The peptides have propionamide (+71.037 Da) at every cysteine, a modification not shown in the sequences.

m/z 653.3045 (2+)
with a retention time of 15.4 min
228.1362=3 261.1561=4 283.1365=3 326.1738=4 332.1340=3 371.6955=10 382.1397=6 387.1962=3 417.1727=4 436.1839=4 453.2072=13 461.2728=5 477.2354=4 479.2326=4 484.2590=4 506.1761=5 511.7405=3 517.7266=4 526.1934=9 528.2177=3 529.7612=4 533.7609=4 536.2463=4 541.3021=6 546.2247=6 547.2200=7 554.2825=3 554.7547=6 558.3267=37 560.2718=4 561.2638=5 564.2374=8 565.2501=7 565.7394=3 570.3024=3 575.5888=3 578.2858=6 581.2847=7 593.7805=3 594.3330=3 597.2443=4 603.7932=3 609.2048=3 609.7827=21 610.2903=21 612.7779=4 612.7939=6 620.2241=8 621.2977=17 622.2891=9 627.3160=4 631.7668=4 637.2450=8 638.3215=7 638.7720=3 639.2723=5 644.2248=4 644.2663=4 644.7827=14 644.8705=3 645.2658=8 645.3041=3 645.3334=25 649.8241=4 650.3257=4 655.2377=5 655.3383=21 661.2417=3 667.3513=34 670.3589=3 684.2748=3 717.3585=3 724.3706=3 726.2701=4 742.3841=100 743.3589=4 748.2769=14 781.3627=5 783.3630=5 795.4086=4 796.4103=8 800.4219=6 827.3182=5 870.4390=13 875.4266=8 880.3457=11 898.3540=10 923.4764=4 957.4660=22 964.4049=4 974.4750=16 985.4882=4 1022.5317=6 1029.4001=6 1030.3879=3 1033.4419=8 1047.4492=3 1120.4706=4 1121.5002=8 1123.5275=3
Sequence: SPM(ox)CNQPSINK
Conf.: confident, 99%
Modifications: oxidation on M3
Theoretical neutral mass: 1304.5853 Da
Mass error: +7.0 ppm
Matched intensity: 23%
Cleavages seen: 8 of 10
Source protein: 3',5'-cyclic-AMP phosphodiesterase 4D (PDE4D, Q08499)
Protein positions: 255-265
Organism: Homo sapiens
Measured neutral mass: 1304.594 Da
Ion assignments: 261.1561 is y2, 332.1340 is b3, 461.2728 is y4, 479.2326 is y8-NH3++, 506.1761 is b4, 541.3021 is y5-NH3, 558.3267 is y5, 561.2638 is y9++, 609.7827 is y10++, 620.2241 is b5, 621.2977 is prec-CH4SO++, 644.7827 is prec-NH3++, 661.2417 is int(PM(ox)CNQ), 684.2748 is b6-CH4SO, 748.2769 is b6, 800.4219 is y7, 827.3182 is b7-H2O, 974.4750 is y8, 1121.5002 is y9
Likely also present: GPQVQQPPPSNR/2 at m/z 652.84, with 570.3024 is y5, 667.3513 is y6, 795.4086 is y7, 923.4764 is y8

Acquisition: The sample comes from Homo sapiens. Sample conditions: material: cerebral cortex; clinical group: chronic traumatic encephalopathy; extract: sarkosyl-insoluble fraction. The protein sample was treated with trypsin for digestion. The peptides were measured on timsTOF Pro.